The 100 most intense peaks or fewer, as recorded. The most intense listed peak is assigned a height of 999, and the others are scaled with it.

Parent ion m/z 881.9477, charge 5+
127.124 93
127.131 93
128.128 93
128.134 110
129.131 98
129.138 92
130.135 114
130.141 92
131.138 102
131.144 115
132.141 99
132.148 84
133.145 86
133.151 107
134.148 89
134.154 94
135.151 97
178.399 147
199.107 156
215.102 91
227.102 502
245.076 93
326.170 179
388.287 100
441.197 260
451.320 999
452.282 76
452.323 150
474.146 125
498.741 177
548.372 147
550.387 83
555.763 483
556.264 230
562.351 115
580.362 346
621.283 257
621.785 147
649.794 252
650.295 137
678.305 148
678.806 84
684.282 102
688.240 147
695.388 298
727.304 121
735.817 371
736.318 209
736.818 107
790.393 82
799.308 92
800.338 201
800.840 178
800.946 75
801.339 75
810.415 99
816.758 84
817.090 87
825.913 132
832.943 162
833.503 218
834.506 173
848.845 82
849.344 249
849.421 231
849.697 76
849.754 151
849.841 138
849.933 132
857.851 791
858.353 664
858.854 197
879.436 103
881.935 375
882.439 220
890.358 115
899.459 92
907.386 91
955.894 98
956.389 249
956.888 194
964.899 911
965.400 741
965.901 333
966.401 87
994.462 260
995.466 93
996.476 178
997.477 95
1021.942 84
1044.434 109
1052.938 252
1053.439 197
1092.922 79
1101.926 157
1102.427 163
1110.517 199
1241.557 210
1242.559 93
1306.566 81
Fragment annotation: 451.320 is y1, 580.362 is y2, 695.388 is y3, 810.415 is y4, 452.282 is b1, 562.351 is y2-H2O, 879.436 is y5-H3PO4, 994.462 is y6-H3PO4, 1101.926 is y17-H3PO4++, 882.439 is b5-CH4SO, 996.476 is b6-CH4SO, 1110.517 is b7-CH4SO, 1241.557 is b8-CH4SO, 127.124 is reporter, 127.131 is reporter, 128.128 is reporter, 128.134 is reporter, 129.131 is reporter, 129.138 is reporter, 130.135 is reporter, 130.141 is reporter, 131.138 is reporter, 131.144 is reporter, 132.141 is reporter, 132.148 is reporter, 133.145 is reporter, 133.151 is reporter, 134.148 is reporter, 134.154 is reporter, 135.151 is reporter, 452.323 is y1 13C, 995.466 is y6-H3PO4 13C, 997.477 is b6-CH4SO 13C, 1102.427 is y17-H3PO4++ 13C, 1242.559 is b8-CH4SO 13C
What it could be:
1) [+304.2071]-FSEM[+15.9949]MNNMGGDEDVDLPEVDGADDDS[+79.9663]QDS[+79.9663]DDEK[+304.2071], probability 35%
2) [+304.2071]-FSEMM[+15.9949]NNMGGDEDVDLPEVDGADDDS[+79.9663]QDS[+79.9663]DDEK[+304.2071], probability 35%
3) [+304.2071]-FSEMMNNM[+15.9949]GGDEDVDLPEVDGADDDS[+79.9663]QDS[+79.9663]DDEK[+304.2071], probability 15%
The peaks do not settle the modification site.
Protein: Prostaglandin E synthase 3 (PTGES3, Q15185)
Taxon: Homo sapiens
Neutral mass: 4404.702 Da

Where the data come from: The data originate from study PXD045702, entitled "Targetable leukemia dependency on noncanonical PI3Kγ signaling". Source organism: Homo sapiens. The sample: extract: phosphopeptide enrichment (Fe-NTA). Digestion enzyme: trypsin. Instrument: Orbitrap Fusion Lumos; fragmentation: HCD.